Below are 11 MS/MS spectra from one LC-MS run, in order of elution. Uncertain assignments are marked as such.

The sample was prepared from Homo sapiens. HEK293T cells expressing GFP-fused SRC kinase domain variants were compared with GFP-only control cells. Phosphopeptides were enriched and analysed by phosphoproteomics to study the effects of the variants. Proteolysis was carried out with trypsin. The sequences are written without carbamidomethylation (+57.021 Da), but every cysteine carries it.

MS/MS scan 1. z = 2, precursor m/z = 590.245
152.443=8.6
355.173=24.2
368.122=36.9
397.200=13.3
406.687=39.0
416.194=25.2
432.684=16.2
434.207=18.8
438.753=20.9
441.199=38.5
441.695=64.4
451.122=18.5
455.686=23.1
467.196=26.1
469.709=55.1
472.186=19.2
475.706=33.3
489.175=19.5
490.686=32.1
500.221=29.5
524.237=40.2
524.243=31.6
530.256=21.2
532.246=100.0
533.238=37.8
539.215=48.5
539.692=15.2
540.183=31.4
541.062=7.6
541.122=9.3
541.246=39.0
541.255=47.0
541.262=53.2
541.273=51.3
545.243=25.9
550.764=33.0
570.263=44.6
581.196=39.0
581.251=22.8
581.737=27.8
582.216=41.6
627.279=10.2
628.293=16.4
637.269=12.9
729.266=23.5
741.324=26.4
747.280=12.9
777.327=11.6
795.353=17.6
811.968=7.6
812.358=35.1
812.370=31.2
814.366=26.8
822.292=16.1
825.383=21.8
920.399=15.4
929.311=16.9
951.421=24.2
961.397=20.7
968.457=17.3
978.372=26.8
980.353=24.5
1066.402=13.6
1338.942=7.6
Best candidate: LSS(+79.97)ANGHEER (fairly high)
Chemical formula: C43H71N16O21P
Backbone bonds with an ion: 6 of 9
Protein's organism: Homo sapiens
Observed mass: 1178.475 Da
Fragment assignments: y4 at 570.263 | y5 at 627.279 | y6 at 741.324 | y7 at 812.370 | y7++ at 406.687 | y9 at 1066.402 | b3 at 368.122 | b7 at 747.280 | y7-NH3 at 795.353 | y8-H3PO4++ at 441.199 | b7-H2O at 729.266 | parent-H3PO4++ at 541.255 | parent-NH3++ at 581.737

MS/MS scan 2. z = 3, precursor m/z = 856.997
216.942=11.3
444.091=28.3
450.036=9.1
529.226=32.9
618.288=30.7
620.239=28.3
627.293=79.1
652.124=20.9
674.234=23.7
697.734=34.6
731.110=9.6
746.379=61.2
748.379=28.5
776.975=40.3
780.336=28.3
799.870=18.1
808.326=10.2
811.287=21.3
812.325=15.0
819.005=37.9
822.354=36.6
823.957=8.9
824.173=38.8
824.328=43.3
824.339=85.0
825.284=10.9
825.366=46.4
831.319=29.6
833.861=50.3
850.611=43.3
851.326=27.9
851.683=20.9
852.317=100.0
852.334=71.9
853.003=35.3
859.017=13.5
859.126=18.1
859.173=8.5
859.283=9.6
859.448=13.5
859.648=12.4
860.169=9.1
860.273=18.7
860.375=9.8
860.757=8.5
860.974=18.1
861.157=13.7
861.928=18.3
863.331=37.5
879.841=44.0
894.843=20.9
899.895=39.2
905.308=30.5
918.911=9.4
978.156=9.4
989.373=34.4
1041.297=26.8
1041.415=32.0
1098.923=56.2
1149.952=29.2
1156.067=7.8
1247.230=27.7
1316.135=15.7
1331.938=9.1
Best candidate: NEEDEGHSNS(+79.97)S(+79.97)PRHSEAATAQR (very low); else NEEDEGHS(+79.97)NSS(+79.97)PRHSEAATAQR (very low); else NEEDEGHS(+79.97)NS(+79.97)SPRHSEAATAQR (very low); else NEEDEGHSNSS(+79.97)PRHS(+79.97)EAATAQR (very low)
Observed mass: 2567.969 Da
Fragment assignments under the best match: y7 at 746.379 | y15++ at 879.841 | y18++ at 1041.415 | y19++ at 1098.923 | b6 at 674.234 | b7 at 811.287 | b14-NH3++ at 860.273 | parent-H3PO4+++ at 824.339 | parent-NH3+++ at 851.326

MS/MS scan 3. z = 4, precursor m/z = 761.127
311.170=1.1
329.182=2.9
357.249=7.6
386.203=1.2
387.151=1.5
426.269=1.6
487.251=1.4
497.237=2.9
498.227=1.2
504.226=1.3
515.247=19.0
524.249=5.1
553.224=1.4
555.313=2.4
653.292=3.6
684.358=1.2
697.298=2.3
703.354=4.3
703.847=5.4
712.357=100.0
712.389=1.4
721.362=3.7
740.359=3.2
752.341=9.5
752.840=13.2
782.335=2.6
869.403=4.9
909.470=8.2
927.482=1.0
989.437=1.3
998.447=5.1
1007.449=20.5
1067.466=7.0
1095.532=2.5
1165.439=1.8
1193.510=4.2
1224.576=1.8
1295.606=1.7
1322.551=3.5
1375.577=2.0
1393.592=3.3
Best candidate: GCRPWGS(+79.97)LLGLLGLVSAAAAAWDLAS(+79.97)LR (very low); else GCRPWGSLLGLLGLVS(+79.97)AAAAAWDLAS(+79.97)LR (very low)
Observed mass: 3040.479 Da
Fragment assignments under the best match: y11 at 1224.576 | y12 at 1295.606 | b17++ at 909.470 | y8-H2O++ at 497.237 | b6-NH3 at 697.298

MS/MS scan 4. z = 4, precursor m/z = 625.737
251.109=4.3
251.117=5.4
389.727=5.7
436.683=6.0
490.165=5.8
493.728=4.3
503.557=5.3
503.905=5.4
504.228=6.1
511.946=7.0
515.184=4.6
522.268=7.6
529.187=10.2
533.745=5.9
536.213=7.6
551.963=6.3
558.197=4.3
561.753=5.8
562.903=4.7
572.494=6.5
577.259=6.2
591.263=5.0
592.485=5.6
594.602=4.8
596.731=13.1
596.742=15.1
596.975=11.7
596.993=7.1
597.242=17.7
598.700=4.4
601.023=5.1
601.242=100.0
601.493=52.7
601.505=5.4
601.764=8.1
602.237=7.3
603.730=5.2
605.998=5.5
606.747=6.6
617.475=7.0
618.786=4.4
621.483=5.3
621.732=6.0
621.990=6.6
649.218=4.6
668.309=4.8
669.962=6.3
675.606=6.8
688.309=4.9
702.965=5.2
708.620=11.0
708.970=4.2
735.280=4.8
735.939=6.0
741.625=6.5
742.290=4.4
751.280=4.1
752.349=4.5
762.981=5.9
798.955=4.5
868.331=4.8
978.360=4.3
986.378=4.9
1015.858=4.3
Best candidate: DYTYRDY(+79.97)GHSSSRDDY(+79.97)PSR (very low); else DYTY(+79.97)RDYGHSSSRDDY(+79.97)PSR (very low); else DY(+79.97)TYRDYGHSSSRDDY(+79.97)PSR (very low)
Observed mass: 2498.919 Da
Fragment assignments under the best match: y4 at 602.237 | y18++++ at 596.975 | b7++ at 529.187 | parent-H3PO4++++ at 601.242 | parent-NH3++++ at 621.483 | parent-H3PO4++++ isotope at 601.493 | parent-NH3++++ isotope at 621.732

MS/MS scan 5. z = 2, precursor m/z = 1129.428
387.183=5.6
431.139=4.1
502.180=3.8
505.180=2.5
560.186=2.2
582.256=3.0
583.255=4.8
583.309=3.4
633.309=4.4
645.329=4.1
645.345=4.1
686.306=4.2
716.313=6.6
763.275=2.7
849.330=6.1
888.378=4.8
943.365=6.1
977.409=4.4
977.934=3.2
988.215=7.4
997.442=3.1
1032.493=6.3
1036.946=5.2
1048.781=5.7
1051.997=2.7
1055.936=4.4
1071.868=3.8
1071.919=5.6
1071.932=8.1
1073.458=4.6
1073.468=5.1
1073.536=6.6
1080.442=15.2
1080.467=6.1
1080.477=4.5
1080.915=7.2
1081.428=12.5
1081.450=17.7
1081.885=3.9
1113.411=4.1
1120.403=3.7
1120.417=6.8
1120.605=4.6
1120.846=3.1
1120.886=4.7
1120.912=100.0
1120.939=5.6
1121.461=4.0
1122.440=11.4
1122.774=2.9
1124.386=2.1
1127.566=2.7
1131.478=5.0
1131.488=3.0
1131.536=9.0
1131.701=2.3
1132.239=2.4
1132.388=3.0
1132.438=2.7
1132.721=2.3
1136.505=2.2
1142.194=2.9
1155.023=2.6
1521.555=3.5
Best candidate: QKFNDSEGDDTEET(+79.97)EDYR (very low); else QKFNDSEGDDT(+79.97)EETEDYR (very low); else QKFNDS(+79.97)EGDDTEETEDYR (very low); else QKFNDSEGDDTEETEDY(+79.97)R (very low)
Observed mass: 2256.841 Da
Fragment assignments under the best match: y4 at 582.256 | y5 at 763.275 | b5 at 633.309 | b8-H2O at 888.378 | parent-H3PO4++ at 1080.442 | parent-H2O++ at 1120.417 | parent-NH3++ at 1120.912

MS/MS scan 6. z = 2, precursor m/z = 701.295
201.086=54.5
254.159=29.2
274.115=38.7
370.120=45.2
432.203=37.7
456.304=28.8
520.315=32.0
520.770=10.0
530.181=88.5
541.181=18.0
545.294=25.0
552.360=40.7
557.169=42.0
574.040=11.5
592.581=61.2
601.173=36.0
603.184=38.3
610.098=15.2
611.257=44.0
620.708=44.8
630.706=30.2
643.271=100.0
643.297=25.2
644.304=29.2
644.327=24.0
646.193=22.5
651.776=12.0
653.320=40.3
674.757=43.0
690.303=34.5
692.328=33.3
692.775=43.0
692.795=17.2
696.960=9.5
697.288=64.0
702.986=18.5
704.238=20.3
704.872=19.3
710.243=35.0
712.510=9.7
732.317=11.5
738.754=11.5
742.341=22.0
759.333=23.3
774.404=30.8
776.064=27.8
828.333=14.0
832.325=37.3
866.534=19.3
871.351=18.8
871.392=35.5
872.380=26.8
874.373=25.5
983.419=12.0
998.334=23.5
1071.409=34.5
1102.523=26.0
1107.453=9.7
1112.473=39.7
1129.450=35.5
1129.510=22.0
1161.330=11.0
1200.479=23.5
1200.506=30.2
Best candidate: NSAEEEVLSS(+79.97)EK (medium); else NSAEEEVLS(+79.97)SEK (very low)
Protein's organism: Homo sapiens
Observed mass: 1400.575 Da
Fragment assignments under the best match: y4 at 530.181 | y5 at 643.271 | y6 at 742.341 | y7 at 871.392 | y9 at 1129.450 | y10 at 1200.506 | y4-H3PO4 at 432.203 | y5-H3PO4 at 545.294 | y10-H3PO4 at 1102.523 | parent-NH3++ at 692.775

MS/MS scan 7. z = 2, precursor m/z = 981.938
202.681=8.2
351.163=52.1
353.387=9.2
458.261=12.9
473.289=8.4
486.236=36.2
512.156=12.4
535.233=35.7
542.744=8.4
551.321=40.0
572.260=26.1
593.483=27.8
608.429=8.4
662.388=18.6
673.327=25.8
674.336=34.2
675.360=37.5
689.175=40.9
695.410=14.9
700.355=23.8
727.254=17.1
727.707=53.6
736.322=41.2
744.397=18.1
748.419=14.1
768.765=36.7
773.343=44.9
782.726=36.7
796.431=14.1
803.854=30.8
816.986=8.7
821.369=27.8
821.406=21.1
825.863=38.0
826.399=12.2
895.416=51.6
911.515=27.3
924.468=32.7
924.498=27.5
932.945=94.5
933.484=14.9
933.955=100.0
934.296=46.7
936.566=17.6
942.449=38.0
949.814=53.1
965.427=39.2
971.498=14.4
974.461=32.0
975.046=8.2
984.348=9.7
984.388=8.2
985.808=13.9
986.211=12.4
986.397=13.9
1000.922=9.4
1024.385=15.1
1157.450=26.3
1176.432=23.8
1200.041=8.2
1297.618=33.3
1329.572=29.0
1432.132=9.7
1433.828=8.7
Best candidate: AEIEEKGS(+79.97)DGAASSYQLK (fairly high)
Chemical formula: C79H128N21O35P
Backbone bonds with an ion: 4 of 17
Protein's organism: Homo sapiens
Observed mass: 1961.861 Da
Fragment assignments: y4 at 551.321 | y7 at 796.431 | b5 at 572.260 | b6 at 700.355 | b8-H3PO4 at 826.399 | parent-H3PO4++ at 932.945

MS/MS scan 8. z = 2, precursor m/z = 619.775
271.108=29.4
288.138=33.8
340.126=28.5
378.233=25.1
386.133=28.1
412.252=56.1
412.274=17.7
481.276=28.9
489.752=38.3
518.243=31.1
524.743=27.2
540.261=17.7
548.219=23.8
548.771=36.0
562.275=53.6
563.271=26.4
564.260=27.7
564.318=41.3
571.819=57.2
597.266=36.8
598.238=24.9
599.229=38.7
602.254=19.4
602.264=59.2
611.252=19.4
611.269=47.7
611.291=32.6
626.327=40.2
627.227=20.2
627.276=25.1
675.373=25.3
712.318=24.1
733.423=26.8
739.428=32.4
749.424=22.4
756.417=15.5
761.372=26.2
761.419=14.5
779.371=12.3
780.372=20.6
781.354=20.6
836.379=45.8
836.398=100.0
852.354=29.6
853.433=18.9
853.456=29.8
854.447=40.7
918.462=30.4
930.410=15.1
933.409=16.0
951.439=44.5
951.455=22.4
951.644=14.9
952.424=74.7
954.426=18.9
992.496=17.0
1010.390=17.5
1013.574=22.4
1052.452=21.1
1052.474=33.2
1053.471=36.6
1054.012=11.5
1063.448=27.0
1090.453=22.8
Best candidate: WTDGSLS(+79.97)PPAK (fairly high)
Chemical formula: C52H80N13O20P
Backbone bonds with an ion: 5 of 10
Protein's organism: Homo sapiens
Observed mass: 1237.535 Da
Fragment assignments: y4 at 412.252 | y7 at 779.371 | y8 at 836.398 | y9 at 951.439 | y10 at 1052.474 | b2 at 288.138 | y5-H3PO4 at 481.276 | y7-H2O at 761.372 | y9-H3PO4 at 853.433 | y9-H2O at 933.409 | parent-NH3++ at 611.269 | y10 isotope at 1053.471

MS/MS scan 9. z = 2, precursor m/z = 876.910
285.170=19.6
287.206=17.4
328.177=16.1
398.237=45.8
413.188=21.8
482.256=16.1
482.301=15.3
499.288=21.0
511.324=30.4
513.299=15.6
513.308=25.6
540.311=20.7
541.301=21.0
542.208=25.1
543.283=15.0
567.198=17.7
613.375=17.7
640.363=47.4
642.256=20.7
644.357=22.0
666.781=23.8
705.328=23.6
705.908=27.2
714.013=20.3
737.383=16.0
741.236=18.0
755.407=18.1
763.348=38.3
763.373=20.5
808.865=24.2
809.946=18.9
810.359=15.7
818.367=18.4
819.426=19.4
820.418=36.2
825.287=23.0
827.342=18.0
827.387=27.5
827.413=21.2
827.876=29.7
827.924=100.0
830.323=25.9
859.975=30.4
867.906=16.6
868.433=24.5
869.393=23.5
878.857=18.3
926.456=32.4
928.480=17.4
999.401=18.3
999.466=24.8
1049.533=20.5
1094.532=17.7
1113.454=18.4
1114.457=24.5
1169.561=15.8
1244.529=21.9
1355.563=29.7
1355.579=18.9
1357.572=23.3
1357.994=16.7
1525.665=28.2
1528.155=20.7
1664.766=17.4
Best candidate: VQGLLENGDSVTS(+79.97)PEK (fairly high); else VQGLLENGDSVT(+79.97)SPEK (very low)
Chemical formula: C70H118N19O31P
Backbone bonds with an ion: 7 of 15
Protein's organism: Homo sapiens
Observed mass: 1751.805 Da
Fragment assignments under the best match: y7 at 827.342 | y9 at 999.401 | y10 at 1113.454 | y12 at 1355.579 | y14 at 1525.665 | y14++ at 763.348 | y15++ at 827.387 | b4 at 398.237 | b5 at 511.324 | b6 at 640.363 | b9 at 926.456 | y5-H3PO4 at 543.283 | y15-H2O++ at 818.367 | b7-NH3 at 737.383 | b11-H2O at 1094.532 | parent-H3PO4++ at 827.924 | parent-H2O++ at 867.906 | y10 isotope at 1114.457

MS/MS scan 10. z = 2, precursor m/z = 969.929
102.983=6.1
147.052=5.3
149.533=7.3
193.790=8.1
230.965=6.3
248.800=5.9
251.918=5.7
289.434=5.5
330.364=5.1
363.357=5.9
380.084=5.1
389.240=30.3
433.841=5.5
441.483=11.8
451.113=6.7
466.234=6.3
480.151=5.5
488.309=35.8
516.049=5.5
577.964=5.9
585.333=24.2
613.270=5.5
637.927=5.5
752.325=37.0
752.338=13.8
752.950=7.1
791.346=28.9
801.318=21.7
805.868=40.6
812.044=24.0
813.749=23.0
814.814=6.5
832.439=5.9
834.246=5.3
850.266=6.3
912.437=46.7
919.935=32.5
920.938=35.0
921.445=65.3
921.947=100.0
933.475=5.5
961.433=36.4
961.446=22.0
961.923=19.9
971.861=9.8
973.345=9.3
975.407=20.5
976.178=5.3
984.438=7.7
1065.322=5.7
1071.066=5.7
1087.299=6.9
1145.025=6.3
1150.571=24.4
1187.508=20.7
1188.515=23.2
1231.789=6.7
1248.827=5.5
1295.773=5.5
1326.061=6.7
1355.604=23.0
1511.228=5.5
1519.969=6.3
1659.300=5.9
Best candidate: SLEVRS(+79.97)PEY(+79.97)TEVELK (medium); else S(+79.97)LEVRSPEY(+79.97)TEVELK (very low)
Protein's organism: Homo sapiens
Observed mass: 1937.843 Da
Fragment assignments under the best match: y3 at 389.240 | y4 at 488.309 | y7 at 961.433 | y9 at 1187.508 | b5 at 585.333 | b6 at 752.338 | b13-H3PO4++ at 791.346 | parent-H3PO4++ at 920.938 | parent-H3PO4++ isotope at 921.445 | parent-H3PO4++ 2nd isotope at 921.947 | y9 isotope at 1188.515

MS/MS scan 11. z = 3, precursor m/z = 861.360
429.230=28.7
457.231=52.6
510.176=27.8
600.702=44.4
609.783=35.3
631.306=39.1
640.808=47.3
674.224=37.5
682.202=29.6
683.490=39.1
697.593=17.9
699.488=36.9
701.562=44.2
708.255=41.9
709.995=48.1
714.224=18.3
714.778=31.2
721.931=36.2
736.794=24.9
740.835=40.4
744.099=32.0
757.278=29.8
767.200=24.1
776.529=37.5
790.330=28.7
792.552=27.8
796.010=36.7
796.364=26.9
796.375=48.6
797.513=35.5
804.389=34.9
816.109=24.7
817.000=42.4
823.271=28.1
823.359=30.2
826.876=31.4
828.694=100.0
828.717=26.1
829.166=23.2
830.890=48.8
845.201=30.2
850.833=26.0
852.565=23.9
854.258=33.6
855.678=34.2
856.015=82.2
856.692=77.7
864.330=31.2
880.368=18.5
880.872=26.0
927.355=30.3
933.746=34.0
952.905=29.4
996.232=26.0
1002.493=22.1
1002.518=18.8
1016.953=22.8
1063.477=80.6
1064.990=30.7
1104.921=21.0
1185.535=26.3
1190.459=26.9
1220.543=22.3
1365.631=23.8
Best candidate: VNSNGKES(+79.97)PGS(+79.97)SEFFQEAVSHGK (very low); else VNS(+79.97)NGKES(+79.97)PGSSEFFQEAVSHGK (very low); else VNSNGKES(+79.97)PGSS(+79.97)EFFQEAVSHGK (very low)
Observed mass: 2581.058 Da
Fragment assignments under the best match: y9 at 1002.493 | y12 at 1365.631 | y16++ at 927.355 | b15++ at 864.330 | y11-NH3++ at 631.306 | b11-NH3++ at 600.702 | b13-H2O++ at 708.255 | parent-H3PO4+++ at 828.694 | parent-NH3+++ at 855.678 | parent-NH3+++ isotope at 856.015